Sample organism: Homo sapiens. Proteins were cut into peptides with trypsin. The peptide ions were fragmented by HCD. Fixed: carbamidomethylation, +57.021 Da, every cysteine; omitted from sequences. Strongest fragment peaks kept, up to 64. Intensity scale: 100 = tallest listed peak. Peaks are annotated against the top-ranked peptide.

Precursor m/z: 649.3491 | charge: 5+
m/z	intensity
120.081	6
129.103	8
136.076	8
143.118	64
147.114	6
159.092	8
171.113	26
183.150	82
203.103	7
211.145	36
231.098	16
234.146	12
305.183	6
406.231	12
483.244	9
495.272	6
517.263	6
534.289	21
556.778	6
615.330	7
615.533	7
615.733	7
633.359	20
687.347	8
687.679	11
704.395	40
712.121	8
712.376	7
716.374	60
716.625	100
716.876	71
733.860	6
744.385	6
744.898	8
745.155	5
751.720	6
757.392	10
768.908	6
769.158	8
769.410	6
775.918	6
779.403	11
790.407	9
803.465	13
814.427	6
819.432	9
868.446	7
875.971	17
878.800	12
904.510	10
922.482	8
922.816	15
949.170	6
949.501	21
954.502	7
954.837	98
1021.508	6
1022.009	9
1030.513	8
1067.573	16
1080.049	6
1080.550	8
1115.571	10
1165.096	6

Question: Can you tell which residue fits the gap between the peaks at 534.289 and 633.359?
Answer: The separation is 99.070, consistent with valine (V) at residue mass 99.068.

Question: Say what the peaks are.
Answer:
mz,ion
147.11,y1 +K
234.15,y2 +S
305.18,y3 +A
406.23,y4 +T
534.29,y5 +Q
633.36,y6 +V
704.40,y7 +A
803.47,y8 +V
904.51,y9 +T
1067.57,y10 +Y
775.92,y14^2+
819.43,y15^2+ +S
875.97,y16^2+ +L
949.50,y17^2+ +F
878.80,y23^3+
922.48,y24^3+ +M
954.84,y25^3+ +P
615.33,y27^5+ +PL
171.11,b2 +AV
129.10,y1-H2O
517.26,y5-NH3
143.12,a2
183.15,int(PL-CO)
203.10,int(TE-CO)
211.15,int(PL)
231.10,int(TE)
120.08,Imm-F
136.08,Imm-Y
159.09,Imm-W
615.53,y27^5+ 13C
615.73,y27^5+ 13C2
922.82,y24^3+ 13C

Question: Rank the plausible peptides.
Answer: AVPLPMTVRGHWFLSPRTEYTVAVQTASK
Est. probability: 99%
Other candidates: none in contention